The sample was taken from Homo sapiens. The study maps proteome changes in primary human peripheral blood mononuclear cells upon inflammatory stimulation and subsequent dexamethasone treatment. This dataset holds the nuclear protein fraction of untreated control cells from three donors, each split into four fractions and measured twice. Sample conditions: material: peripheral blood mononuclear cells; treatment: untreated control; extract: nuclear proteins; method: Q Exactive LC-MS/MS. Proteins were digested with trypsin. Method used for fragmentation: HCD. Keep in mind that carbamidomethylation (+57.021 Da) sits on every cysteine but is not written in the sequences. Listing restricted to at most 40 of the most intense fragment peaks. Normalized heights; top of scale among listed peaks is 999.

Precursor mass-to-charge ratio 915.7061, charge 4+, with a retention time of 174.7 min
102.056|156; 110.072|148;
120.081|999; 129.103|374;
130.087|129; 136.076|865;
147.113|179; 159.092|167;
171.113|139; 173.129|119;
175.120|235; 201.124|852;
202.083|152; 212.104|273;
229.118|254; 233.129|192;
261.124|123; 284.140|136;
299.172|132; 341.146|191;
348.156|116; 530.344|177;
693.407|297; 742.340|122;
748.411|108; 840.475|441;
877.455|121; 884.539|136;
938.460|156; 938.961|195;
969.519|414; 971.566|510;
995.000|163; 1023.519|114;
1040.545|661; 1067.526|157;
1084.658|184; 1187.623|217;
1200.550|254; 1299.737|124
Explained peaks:
102.056,immonium E
120.081,immonium F
129.103,y(1)-H2O
130.087,y(1)-NH3
136.076,immonium Y
147.113,y(1)
171.113,int GL
201.124,a(2)
212.104,int PN
229.118,b(2)
299.172,int LNA
341.146,int PNE
348.156,int EFA
530.344,y(4)
693.407,y(5)
840.475,y(6)
938.460,b(16)++
938.961,b(16)++ M+1
969.519,y(7)
995.000,b(17)++
1187.623,y(9)
Rank 1: DLYDDKDGLRKEELNAISGPNEFAEFYNRLK
Confidence: very likely
Alternatives: none
PTMs: none; Formula: C162H247N43O54; Monoisotopic mass: 3658.7904 Da; Error: +1.3 ppm; Intensity explained: 64%; Backbone bonds with an ion: 9 of 30; From protein: Splicing factor 3A subunit 3 (SF3A3, Q12874); Residues: 59-89